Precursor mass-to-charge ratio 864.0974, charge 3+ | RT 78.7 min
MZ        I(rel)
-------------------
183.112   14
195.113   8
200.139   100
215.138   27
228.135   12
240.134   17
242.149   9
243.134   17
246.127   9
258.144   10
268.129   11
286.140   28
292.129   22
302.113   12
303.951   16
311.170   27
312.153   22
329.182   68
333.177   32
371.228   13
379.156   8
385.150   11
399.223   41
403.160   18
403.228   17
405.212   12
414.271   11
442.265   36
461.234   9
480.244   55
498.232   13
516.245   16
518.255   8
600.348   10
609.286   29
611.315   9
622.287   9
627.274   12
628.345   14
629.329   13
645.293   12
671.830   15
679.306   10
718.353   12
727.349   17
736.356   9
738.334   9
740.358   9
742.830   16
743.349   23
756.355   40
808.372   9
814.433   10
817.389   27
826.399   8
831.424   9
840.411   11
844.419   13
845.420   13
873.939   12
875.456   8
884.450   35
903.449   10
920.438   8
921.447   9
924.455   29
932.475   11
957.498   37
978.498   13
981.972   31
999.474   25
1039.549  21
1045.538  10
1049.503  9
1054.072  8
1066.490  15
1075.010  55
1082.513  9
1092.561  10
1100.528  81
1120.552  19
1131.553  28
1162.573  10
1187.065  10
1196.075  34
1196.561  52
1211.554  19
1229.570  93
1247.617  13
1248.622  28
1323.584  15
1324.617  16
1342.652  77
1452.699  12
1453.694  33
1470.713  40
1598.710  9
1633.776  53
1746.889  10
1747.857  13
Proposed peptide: AKELWDTLYQLETDKFEFGEK (0.99)
Error: +2.5 ppm
Bonds covered: 18 of 20
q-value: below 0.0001
Source protein: Troponin T, fast skeletal muscle (Tnnt3, Q9QZ47)
Species: Mus musculus
Measured neutral mass: 2589.270 Da
Stretches of unproven order: G19-K21
Fragment assignments: 183.112 is b(2)-NH3, 200.139 is b(2), 215.138 is int(TL), 242.149 is int(QL), 243.134 is int(EL), 258.144 is y(2)-H2O, 292.129 is int(YQ), 302.113 is int(WD), 311.170 is b(3)-H2O, 312.153 is b(3)-NH3, 329.182 is b(3), 333.177 is y(3), 371.228 is int(KEL), 385.150 is int(WDT-H2O), 403.160 is int(WDT), 405.212 is int(LYQ), 414.271 is a(4), 442.265 is b(4), 480.244 is y(4), 516.245 is int(LWDT), 600.348 is a(5), 609.286 is y(5), 611.315 is b(5)-NH3, 628.345 is b(5), 671.830 is y(11) 2+, 727.349 is y(12)-NH3 2+, 756.355 is y(6), 817.389 is y(13) 2+, 826.399 is b(7)-H2O, 840.411 is y(20) 3+, 844.419 is b(7), 845.420 is b(7) 13C, 873.939 is y(14) 2+, 884.450 is y(7), 924.455 is y(15) 2+, 957.498 is b(8), 981.972 is y(16) 2+, 999.474 is y(8), 1066.490 is y(17)-NH3 2+, 1075.010 is y(17) 2+, 1082.513 is y(9)-H2O, 1100.528 is y(9), 1131.553 is y(18) 2+, 1187.065 is y(19)-H2O 2+, 1196.075 is y(19) 2+, 1211.554 is y(10)-H2O, 1229.570 is y(10), 1248.622 is b(10), 1342.652 is y(11), 1452.699 is y(12)-H2O, 1453.694 is y(12)-NH3, 1470.713 is y(12), 1633.776 is y(13)

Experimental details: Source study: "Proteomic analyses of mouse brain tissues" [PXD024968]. The sample was prepared from Mus musculus. Cleavage enzyme: trypsin. MS2 spectra: HCD, acquired on Q Exactive HF.